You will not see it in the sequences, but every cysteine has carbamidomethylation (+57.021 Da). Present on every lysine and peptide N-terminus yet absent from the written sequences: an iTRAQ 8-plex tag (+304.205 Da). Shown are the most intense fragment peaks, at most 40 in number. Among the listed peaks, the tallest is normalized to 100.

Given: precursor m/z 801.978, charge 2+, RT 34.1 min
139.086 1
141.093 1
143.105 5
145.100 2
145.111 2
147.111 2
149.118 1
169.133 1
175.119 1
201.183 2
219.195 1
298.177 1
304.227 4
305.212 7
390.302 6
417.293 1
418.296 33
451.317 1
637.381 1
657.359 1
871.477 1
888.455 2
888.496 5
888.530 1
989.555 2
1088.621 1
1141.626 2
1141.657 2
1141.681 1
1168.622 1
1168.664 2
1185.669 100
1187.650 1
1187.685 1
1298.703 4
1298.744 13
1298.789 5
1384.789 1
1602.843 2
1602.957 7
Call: IPVTPVYSGPLR
ID confidence: probable
Could also be: none close
Chemical formula: C68[13C]7H123N18[15N]O19
Intensity explained: 72%
Bond coverage: 5 of 11
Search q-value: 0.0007
Taxon: Felis catus
Observed mass: 1601.941 Da
Fragment matches:
175.119	y1
888.496	y8
989.555	y9
1088.621	y10
1185.669	y11
418.296	b1
871.477	y8-17
1168.622	y11-17
390.302	a1
1602.957	prec
298.177	internal-PVT
657.359	internal-PVTPVY
305.212	cleaved tag

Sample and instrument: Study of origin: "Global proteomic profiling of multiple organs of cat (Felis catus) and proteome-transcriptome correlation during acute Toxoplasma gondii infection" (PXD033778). Origin (species): Felis catus. Experimental condition: time: 7 days post-infection. Enzyme: trypsin. The peptides were measured on TripleTOF 5600.